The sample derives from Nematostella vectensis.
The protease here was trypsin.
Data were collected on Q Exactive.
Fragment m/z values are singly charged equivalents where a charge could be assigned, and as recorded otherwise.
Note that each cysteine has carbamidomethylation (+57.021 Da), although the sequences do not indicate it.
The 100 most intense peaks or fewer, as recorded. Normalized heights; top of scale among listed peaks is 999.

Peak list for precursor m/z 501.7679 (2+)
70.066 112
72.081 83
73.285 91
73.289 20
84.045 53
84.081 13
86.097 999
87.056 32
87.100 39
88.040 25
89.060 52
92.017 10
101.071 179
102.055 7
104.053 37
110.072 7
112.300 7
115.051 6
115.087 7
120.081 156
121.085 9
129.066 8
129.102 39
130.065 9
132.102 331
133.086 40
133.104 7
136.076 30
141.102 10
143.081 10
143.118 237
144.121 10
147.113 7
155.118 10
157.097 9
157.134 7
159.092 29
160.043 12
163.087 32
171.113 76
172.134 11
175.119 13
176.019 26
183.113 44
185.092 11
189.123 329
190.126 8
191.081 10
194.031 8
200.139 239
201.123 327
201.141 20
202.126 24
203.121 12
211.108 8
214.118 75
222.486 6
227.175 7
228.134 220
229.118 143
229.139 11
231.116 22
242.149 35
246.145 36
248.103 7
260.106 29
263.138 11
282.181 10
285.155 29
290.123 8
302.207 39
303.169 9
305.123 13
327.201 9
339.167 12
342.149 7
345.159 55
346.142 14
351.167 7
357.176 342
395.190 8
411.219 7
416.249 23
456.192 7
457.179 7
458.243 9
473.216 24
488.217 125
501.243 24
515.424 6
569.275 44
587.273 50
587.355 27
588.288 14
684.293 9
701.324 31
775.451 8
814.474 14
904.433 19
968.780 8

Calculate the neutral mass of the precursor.
1001.521 Da, found by subtracting 1.00728 from the m/z and multiplying the difference by 2.

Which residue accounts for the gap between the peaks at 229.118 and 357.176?
Gap 128.058: glutamine (Q), residue mass 128.059.

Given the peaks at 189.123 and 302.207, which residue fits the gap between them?
Gap 113.084: leucine or isoleucine (L/I), residue mass 113.084.

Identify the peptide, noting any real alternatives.
* DLQMVNIGL - 0.99

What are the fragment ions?
132.102 y1, 189.123 y2, 302.207 y3, 416.249 y4, 229.118 b2, 357.176 b3, 488.217 b4, 701.324 b6, 171.113 y2-H2O, 211.108 b2-H2O, 339.167 b3-H2O, 569.275 b5-H2O, 88.040 a1, 201.123 a2, 200.139 int. NI-CO, 203.121 int. MV-CO, 214.118 int. VN, 228.134 int. NI, 231.116 int. MV, 242.149 int. LQ, 260.106 int. QM, 285.155 int. NIG, 327.201 int. VNI, 345.159 int. MVN, 458.243 int. MVNI, 473.216 int. QMVN, 72.081 Imm-V, 84.045 Imm-Q-NH3, 86.097 Imm-L/I, 87.056 Imm-N, 101.071 Imm-Q, 104.053 Imm-M, 87.100 Imm-L/I 13C, 133.104 y1 13C, 190.126 y2 13C, 201.141 int. NI-CO 13C, 202.126 a2 13C, 229.139 int. NI 13C

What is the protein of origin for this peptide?
Prohibitin (NEMVEDRAFT_v1g242223, A7S1L7), residues 97 to 105.

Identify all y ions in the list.
y1, y2, y3 and y4.

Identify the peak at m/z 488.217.
The ion observed at m/z 488.217 is b4. It represents the first 4 residues (DLQM), charge 1+.